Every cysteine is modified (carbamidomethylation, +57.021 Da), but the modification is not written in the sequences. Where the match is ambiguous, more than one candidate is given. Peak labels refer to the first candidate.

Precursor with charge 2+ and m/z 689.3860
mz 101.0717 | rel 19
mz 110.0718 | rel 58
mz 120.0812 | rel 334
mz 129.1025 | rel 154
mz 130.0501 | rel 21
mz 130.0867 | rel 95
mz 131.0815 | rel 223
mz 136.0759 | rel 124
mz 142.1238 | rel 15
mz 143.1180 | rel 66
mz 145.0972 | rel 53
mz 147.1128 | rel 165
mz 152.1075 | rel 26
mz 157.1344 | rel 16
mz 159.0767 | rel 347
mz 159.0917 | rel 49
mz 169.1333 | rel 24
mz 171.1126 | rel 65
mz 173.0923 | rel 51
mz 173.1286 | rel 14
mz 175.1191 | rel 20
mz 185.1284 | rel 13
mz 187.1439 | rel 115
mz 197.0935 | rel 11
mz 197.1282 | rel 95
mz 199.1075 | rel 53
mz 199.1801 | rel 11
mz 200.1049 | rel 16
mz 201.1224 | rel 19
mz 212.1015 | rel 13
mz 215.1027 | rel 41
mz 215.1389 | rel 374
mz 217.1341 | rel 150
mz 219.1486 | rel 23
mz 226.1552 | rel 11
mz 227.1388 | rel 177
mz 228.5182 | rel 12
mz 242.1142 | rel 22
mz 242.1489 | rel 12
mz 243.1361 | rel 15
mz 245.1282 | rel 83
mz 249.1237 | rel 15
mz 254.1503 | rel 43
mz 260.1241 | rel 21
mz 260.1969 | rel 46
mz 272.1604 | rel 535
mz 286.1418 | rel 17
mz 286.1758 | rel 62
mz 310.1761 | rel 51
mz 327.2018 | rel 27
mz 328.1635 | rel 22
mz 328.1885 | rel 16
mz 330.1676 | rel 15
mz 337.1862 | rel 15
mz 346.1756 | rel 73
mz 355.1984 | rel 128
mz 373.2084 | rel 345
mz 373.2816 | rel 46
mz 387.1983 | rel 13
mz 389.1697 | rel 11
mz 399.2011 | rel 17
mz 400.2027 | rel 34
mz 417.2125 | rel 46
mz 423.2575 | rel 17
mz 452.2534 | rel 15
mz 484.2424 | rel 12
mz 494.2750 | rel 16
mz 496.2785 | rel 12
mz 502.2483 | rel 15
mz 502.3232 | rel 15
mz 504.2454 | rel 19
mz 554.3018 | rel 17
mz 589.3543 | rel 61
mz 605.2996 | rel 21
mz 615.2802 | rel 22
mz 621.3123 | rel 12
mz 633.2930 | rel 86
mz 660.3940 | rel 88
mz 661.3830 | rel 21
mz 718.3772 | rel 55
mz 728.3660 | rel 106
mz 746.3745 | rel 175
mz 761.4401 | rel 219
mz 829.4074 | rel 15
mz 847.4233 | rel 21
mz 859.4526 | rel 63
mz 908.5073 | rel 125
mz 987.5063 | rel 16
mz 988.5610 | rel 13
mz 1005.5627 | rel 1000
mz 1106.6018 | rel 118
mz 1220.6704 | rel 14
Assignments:
  147.1128 y1+ +K
  260.1969 y2+ +I
  373.2816 y3+ +L
  502.3232 y4+ +E
  589.3543 y5+ +S
  660.3940 y6+ +A
  761.4401 y7+ +T
  908.5073 y8+ +F
  1005.5627 y9+ +P
  1106.6018 y10+ +T
  159.0767 b2+ +SA
  272.1604 b3+ +L
  373.2084 b4+ +T
  718.3772 b7+ +PFT
  129.1025 y1-H2O+
  130.0867 y1-NH3+
  494.2750 y9-H2O++
  254.1503 b3-H2O+
  355.1984 b4-H2O+
  452.2534 b5-H2O+
  131.0815 a2+
  145.0972 internal-TA-CO
  157.1344 internal-AL-CO
  171.1126 internal-TP-CO
  173.0923 internal-TA
  185.1284 internal-AL
  187.1439 internal-LT-CO
  197.1282 internal-LT-H2O
  199.1075 internal-TP
  215.1389 internal-LT
  217.1341 internal-PF-CO
  242.1142 internal-TAS-H2O
  243.1361 internal-EL
  245.1282 internal-PF
  249.1237 internal-FT
  260.1241 internal-TAS
  286.1758 internal-ALT
  328.1635 internal-TPF-H2O
  330.1676 internal-SEL
  346.1756 internal-TPF
  389.1697 internal-TASE
  417.2125 internal-PFTA
  504.2454 internal-PFTAS
  120.0812 imm F
Best candidate: SALTPFTASELIK
Confidence: firm
Formula: C63H104N14O20
Calculated monoisotopic mass: 1376.7551 Da
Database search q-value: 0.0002
Source protein: Saccharopine dehydrogenase [NAD(+), L-lysine-forming] (BJF96_g688, A0AA44WRS4)
Taxon: Verticillium dahliae
Neutral mass: 1376.757 Da
Stretches of unproven order: S1-A2

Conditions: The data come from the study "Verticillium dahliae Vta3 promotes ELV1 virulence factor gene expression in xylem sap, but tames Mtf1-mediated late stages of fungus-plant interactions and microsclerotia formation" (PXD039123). Sample from Verticillium dahliae JR2. Experimental condition: strain: JR2; material: mycelium; medium: potato dextrose medium; time: 5 days growth; extract: GFP-Trap pull-down eluate. Protease used: trypsin. For these measurements the instrument was Q Exactive HF. The software merged each recognised isotope cluster into one peak at charge 1.